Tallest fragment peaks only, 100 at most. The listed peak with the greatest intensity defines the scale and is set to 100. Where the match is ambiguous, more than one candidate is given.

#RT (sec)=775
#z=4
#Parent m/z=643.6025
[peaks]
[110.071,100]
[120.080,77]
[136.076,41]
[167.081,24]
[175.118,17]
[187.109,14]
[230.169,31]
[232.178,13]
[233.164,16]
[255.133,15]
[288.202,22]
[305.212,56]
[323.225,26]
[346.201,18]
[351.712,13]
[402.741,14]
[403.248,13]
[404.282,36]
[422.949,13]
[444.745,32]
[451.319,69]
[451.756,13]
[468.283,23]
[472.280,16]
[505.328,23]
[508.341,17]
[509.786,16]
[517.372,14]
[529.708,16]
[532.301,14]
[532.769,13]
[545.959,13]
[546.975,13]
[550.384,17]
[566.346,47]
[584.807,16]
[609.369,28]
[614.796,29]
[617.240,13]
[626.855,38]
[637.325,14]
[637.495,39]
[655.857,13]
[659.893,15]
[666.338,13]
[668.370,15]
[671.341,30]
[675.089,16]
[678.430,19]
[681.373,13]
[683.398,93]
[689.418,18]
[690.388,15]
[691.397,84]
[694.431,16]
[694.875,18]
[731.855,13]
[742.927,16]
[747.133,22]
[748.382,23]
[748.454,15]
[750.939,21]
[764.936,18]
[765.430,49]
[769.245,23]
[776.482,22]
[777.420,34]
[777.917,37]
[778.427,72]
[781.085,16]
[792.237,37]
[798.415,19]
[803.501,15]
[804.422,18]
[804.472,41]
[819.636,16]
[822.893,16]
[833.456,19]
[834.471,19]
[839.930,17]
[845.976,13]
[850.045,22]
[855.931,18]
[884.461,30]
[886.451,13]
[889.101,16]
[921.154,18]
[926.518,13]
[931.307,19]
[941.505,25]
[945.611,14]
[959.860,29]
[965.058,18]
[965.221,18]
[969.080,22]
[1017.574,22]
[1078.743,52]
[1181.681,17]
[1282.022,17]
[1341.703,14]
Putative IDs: no peptide assigned
Neutral mass: 2570.381 Da

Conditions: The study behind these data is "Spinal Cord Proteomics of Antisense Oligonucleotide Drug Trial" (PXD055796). The sample was prepared from Homo sapiens. Experimental condition: run type: fraction series; material: spinal cord tissue; extract: high-pH reversed-phase peptide fraction; fraction: 86. Proteins were proteolysed with trypsin. Data were collected with HCD fragmentation on Orbitrap Astral.